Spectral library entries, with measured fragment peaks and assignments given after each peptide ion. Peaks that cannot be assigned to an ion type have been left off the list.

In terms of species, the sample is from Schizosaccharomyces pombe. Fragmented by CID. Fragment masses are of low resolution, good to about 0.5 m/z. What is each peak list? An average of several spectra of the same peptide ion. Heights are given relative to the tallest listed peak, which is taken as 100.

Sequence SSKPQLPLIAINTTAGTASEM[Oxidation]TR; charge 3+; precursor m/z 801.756
423.30|13.8 = y3
552.30|30.4 = y4
619.40|13.4 = y12-H2O^2+
639.30|90.0 = y5
640.40|18.3 = y5 13C
641.40|21.4 = b6
682.60|14.5 = b13^2+
710.40|42.5 = y6 or a7
723.90|17.4 = b14-H2O^2+
838.60|17.9 = b17-H2O^2+
868.30|100.0 = y8
869.30|28.0 = y8 13C
874.20|36.7 = b18-H2O^2+
883.20|31.1 = b18^2+
917.60|20.5 = b19-H2O^2+
921.40|23.2 = y9-H2O
939.40|39.5 = y9
940.40|14.0 = y9 13C
964.60|13.0 = b9
982.20|14.2 = b20-H2O^2+
1035.60|17.4 = b10
1040.40|16.8 = y10
1064.70|15.6 = b21^2+
1115.40|19.9 = y21^2+ or b22^2+
How sure: 99%

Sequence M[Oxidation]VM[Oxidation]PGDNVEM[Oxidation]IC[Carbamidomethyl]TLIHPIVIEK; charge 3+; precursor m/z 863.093
394.20|6.7 = b3
698.40|3.9 = y6
781.30|19.8 = y20^3+
835.50|7.3 = y7
948.60|2.2 = y8
949.60|1.0 = y8 13C
963.20|8.2 = y16^2+
1020.80|2.0 = y17^2+
1049.20|2.5 = y18^2+
1097.80|100.0 = y19^2+
1171.30|16.9 = y20^2+
How sure: 99%

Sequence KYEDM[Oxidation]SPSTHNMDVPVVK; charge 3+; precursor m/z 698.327
520.00|15.9 = y9^2+ or y14^3+
536.20|32.0 = b4
541.20|60.1 = y5
542.30|9.8 = y5 13C
596.80|15.3 = b10^2+
656.20|21.7 = y6
657.20|7.5 = y6 13C
662.60|20.7 = y12^2+
719.30|11.7 = b12^2+
776.80|70.0 = b13^2+
779.30|62.7 = y14^2+
787.30|20.9 = y7
826.50|45.7 = b14^2+
836.80|23.8 = y15^2+
875.00|7.8 = b15^2+
892.50|14.4 = y16-H2O^2+
901.30|76.1 = y8
902.40|25.6 = y8 13C
924.40|57.4 = b16^2+
973.80|43.5 = b17^2+ or y17-H2O^2+
983.00|100.0 = y17^2+
1055.30|9.1 = b9
How sure: 99%

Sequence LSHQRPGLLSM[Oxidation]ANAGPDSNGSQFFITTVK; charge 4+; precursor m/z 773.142
347.30|12.4 = y3
448.30|31.0 = y4
561.40|19.9 = y5
654.30|11.7 = b12^2+
708.40|38.9 = y6
709.50|12.7 = y6 13C
711.60|14.0 = b13^2+
745.90|39.1 = b22^3+
794.90|35.3 = b23^3+
844.00|31.6 = b24^3+
855.50|41.1 = y7
856.50|14.7 = y7 13C
875.80|52.1 = y25^3+
881.60|100.0 = b17^2+
915.30|65.1 = b26^3+
924.90|9.7 = b18^2+
982.20|40.3 = b19^2+
983.60|22.9 = y8
1010.80|11.4 = b20^2+
1054.10|10.3 = b21^2+
1118.30|10.1 = b22^2+
1127.60|9.3 = y10
How sure: 99%

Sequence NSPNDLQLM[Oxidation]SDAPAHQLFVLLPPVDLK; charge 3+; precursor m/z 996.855
668.40|100.0 = y6
669.40|19.4 = y6 13C
781.50|25.1 = y7
782.60|5.1 = y7 13C
844.40|17.5 = y15^2+
879.70|26.2 = y16^2+
894.60|19.5 = y8
895.60|6.0 = y8 13C
930.10|83.2 = y25^3+
980.60|9.6 = y18^2+
1039.10|13.0 = b19-H2O^2+
1048.00|7.9 = b19^2+
1054.30|9.3 = y19^2+
1105.00|13.1 = b20^2+
1140.60|13.5 = y10
1141.70|8.4 = y10 13C
1161.30|60.9 = b21^2+
1174.90|9.3 = y21^2+
1231.50|28.0 = b11
1232.30|8.3 = b11 13C
1365.60|11.6 = b25^2+
1394.50|14.5 = y25^2+
How sure: 99%